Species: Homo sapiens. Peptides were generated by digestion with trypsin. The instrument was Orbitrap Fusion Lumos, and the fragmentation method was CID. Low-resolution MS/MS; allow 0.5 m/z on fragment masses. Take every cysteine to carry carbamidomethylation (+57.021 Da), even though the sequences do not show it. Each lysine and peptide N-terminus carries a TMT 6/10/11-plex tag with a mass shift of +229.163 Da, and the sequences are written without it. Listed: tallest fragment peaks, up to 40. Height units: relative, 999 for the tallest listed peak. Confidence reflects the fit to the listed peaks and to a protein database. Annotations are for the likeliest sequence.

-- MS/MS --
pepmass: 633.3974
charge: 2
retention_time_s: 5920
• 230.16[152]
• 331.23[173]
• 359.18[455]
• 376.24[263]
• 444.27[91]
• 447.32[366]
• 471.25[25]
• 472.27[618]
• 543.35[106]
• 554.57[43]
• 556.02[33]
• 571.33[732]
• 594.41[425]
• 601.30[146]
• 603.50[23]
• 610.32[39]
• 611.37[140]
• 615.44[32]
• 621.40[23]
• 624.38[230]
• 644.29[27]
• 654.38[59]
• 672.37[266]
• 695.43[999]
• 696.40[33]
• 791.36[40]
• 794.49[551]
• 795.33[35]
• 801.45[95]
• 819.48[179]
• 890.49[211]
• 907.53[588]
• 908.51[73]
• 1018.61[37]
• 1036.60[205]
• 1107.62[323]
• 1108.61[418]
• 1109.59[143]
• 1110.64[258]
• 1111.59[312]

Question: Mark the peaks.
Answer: 376.24 = y1 +K, 447.32 = y2 +A, 594.41 = y3 +F, 695.43 = y4 +T, 794.49 = y5 +V, 907.53 = y6 +L, 359.18 = b1 +E, 472.27 = b2 +L, 571.33 = b3 +V, 672.37 = b4 +T, 819.48 = b5 +F, 890.49 = b6 +A, 654.38 = b4-H2O, 801.45 = b5-H2O, 331.23 = a1, 444.27 = a2, 543.35 = a3, 791.36 = a5, 624.38 = prec-H2O^2+, 696.40 = y4 13C, 795.33 = y5 13C, 908.51 = y6 13C

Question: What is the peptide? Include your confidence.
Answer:
#1 ELVTFAK (99%)

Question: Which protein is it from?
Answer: Protein timeless homolog (TIMELESS, Q9UNS1), residues 765 to 771.

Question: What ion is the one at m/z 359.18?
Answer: m/z 359.18, ion b1, the first residue (E), charge 1+.

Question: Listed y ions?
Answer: y1, y2, y3, y4, y5 and y6.